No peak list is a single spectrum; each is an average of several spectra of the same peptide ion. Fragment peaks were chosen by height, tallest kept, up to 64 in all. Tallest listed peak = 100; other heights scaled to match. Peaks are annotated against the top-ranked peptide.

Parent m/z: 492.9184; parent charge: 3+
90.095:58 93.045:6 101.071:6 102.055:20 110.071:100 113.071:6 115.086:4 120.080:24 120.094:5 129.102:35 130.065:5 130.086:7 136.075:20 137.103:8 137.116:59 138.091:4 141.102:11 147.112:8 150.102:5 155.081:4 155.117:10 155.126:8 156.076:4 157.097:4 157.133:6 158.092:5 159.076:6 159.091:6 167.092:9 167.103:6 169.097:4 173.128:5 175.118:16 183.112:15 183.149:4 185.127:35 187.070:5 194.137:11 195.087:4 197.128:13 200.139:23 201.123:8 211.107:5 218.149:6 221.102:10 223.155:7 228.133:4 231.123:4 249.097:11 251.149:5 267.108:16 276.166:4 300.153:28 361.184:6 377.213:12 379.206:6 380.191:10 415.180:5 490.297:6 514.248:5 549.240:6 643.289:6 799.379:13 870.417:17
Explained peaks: y(1) 185.127, y(2) 300.153, y(3) 415.180, y(4) 514.248, y(5) 643.289, y(7) 799.379, y(8) 870.417, b(2) 228.133, b(2)-NH3 211.107, a(2) 200.139, imm(E) 102.055
Leading candidate: NLDAGK[Label:13C(6)15N(2)]AGVEVDDR[Label:13C(6)15N(4)] (0.99)
Elemental formula: C47[13C]12H99N13[15N]6O24
Theoretical neutral mass: 1475.7335 Da
Intensity explained: 20%
Protein match: Dihydrolipoyl dehydrogenase (lpdA, P0A9P0)
Taxon: Escherichia coli
Order taken from the database: N1-L2, D3-K6, G8-V9

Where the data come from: Organism of origin: Escherichia coli. Precursor fragmentation: HCD.